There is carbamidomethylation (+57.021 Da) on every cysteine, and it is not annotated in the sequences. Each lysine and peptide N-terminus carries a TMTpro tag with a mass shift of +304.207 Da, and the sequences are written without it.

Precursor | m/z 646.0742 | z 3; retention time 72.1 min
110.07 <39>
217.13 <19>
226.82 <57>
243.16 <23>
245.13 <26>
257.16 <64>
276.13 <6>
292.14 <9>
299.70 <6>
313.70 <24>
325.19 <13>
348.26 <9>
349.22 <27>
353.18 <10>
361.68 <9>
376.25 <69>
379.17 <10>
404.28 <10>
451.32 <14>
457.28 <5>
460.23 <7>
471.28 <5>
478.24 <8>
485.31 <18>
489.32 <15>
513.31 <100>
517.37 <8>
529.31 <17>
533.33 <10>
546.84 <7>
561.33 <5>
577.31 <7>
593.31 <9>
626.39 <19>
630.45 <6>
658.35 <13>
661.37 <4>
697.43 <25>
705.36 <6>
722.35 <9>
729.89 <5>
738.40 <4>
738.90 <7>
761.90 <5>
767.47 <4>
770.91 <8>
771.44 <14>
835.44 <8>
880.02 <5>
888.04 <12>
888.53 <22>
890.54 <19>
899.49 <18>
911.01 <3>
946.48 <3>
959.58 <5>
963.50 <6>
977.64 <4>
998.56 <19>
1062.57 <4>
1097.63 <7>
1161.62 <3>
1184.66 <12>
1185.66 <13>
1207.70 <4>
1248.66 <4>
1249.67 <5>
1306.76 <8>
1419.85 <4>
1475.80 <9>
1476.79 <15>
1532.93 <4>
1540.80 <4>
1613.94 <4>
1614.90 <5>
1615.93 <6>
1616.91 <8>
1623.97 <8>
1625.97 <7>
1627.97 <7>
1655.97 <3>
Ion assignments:
451.32	y1
977.64	y6
489.32	y6++
546.84	y7++
1207.70	y8
1306.76	y9
1419.85	y10
1532.93	y11
404.28	b1
517.37	b2
630.45	b3
959.58	b6
Top hit: VLIVDDSAVIRK 90%
Chemical formula: C75[13C]14H156N18[15N]4O24; Monoisotopic mass: 1935.2014 Da; Precursor error: -0.3 ppm; Intensity explained: 8%; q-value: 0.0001; Source protein: Protein-glutamate methylesterase/protein-glutamine glutaminase (cheB, P62635); Position in protein: 7-18; Precursor neutral mass: 1935.201 Da
Another precursor seems to contribute: AHLAPFVPGHSVVQIEGM(+15.99)LTR (4+), giving b2 513.31, y5 593.31, b3 626.39, b4 697.43, y6 722.35, y7 835.44, y8 963.50, y9 1062.57, y10 1161.62, y11 1248.66

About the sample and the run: Species of origin: Bdellovibrio bacteriovorus HD100. Recorded for this sample: strain: HD100 and K-12 MG1655; material: cell pellet; genotype: wild type; medium: Ca/HEPES buffer. Proteolysis was carried out with trypsin. Run on Orbitrap Fusion Lumos.